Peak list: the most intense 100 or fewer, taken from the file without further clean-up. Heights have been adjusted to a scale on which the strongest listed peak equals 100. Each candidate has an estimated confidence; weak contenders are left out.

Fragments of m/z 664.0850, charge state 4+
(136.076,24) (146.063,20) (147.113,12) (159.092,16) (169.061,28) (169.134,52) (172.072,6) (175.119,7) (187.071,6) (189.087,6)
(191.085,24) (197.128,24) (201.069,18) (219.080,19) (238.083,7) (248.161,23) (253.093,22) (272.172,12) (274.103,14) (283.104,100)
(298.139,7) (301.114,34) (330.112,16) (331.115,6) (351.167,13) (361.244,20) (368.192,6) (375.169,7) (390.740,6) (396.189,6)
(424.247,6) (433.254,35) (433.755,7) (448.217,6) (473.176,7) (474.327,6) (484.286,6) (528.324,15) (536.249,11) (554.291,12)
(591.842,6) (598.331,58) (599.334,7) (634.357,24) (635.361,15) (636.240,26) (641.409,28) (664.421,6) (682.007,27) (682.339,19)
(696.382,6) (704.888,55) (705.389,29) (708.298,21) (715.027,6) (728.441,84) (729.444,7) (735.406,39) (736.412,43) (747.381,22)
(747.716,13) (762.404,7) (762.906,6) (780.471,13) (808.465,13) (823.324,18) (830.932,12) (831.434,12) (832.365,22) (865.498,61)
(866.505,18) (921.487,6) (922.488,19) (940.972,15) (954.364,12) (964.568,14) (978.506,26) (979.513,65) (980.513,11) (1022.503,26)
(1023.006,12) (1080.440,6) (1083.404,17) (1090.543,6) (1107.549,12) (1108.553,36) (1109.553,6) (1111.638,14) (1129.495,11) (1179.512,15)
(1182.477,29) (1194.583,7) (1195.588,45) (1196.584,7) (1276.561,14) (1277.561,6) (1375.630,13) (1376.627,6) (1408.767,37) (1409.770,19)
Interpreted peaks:
mz,ion
175.12,y1
272.17,y2
528.32,y4
641.41,y5
728.44,y6
865.50,y7
433.25,y7^2
964.57,y8
1111.64,y9
591.84,y10^2
1408.77,y12
704.89,y12^2
762.40,y13^2
830.93,y14^2
554.29,y14^3
940.97,y16^2
1022.50,y17^2
682.01,y17^3
715.03,y18^3
747.38,y19^3
187.07,b2
301.11,b3
424.25,y7-H2O^2
696.38,y12-NH3^2
169.06,b2-H2O
283.10,b3-H2O
396.19,b4-H2O
169.13,internal PV-CO
172.07,internal GN
197.13,internal PV
253.09,internal HD
298.14,internal PEA
473.18,internal GYHD
136.08,immonium Y
433.76,y7^2 13C
682.34,y17^3 13C
705.39,y12^2 13C
729.44,y6 13C
747.72,y19^3 13C
762.91,y13^2 13C
831.43,y14^2 13C
866.51,y7 13C
1023.01,y17^2 13C
1409.77,y12 13C
Candidates, best first:
1) EGNLPVYGYHDPEAFVHSIQKPR, probability 99%
Theoretical neutral mass: 2652.3085 Da; Mass error: +0.9 ppm; Protein's organism: Cajanus cajan; Measured neutral mass: 2652.311 Da

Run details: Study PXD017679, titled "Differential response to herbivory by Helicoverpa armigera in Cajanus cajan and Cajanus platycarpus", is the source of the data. The biological source of the sample is Cajanus cajan. Leaf proteomes of pod borer susceptible Cajanus cajan and resistant wild relative Cajanus platycarpus are compared after Helicoverpa armigera herbivory. The design likely includes control and herbivore-fed leaves at time points such as 96 h. Sample conditions: material: leaf. enzyme=trypsin. These spectra were measured on Q Exactive HF.